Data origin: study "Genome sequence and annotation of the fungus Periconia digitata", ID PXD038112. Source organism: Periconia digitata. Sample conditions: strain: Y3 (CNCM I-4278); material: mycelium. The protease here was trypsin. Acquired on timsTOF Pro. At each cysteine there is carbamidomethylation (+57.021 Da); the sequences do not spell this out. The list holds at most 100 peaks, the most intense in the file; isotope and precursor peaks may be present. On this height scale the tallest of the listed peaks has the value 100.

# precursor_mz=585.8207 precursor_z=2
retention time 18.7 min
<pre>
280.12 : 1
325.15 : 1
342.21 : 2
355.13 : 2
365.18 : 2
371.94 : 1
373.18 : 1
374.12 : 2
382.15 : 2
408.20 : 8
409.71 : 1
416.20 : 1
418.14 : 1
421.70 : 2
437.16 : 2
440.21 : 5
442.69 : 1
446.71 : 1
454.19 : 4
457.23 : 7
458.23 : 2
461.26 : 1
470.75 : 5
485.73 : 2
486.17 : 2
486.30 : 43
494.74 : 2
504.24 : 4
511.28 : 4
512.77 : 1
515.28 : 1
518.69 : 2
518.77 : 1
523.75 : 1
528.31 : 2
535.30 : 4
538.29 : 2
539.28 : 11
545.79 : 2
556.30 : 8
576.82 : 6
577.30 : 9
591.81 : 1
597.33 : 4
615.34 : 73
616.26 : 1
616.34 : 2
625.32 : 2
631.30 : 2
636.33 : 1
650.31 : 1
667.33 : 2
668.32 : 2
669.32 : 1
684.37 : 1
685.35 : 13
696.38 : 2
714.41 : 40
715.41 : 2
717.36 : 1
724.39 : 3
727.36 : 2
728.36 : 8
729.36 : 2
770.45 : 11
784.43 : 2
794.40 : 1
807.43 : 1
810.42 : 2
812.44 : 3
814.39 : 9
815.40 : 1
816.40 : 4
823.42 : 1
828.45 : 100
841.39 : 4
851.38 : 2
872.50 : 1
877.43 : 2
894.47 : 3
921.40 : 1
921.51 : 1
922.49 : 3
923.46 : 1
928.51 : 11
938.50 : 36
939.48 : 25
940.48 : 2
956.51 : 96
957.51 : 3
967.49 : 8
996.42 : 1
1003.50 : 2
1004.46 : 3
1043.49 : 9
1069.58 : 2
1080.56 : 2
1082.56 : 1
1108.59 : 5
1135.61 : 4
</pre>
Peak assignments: y4 486.30, y5 +E 615.34, y6 +V 714.41, y7 +N 828.45, y8 +Q 956.51, y9 +L 1069.58, y9(2+) 535.30, b4 457.23, b5 +V 556.30, b6 +E 685.35, y5-H2O 597.33, y6-H2O 696.38, y8-H2O 938.50, y8-NH3 939.48, b4-NH3 440.21, b5-H2O 538.29, b5-NH3 539.28, b6-H2O 667.33, b6-NH3 668.32, a5 528.31, parent-H2O(2+) 576.82, parent-NH3(2+) 577.30, b4 M+1 458.23, y5 M+1 616.34, b6-NH3 M+1 669.32, y6 M+1 715.41, y8-NH3 M+1 940.48, y8 M+1 957.51
Interpretation: TLQNVEPLTR, 99%
Mods: none; Molecular formula: C50H87N15O17; Theoretical neutral mass: 1169.6404 Da; Mass error: -11.6 ppm; Intensity explained: 73%; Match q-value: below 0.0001; Source protein: Dihydroorotate dehydrogenase (quinone), mitochondrial (PDIGIT_LOCUS10199, A0A9W4ULJ8); Position in protein: 302-311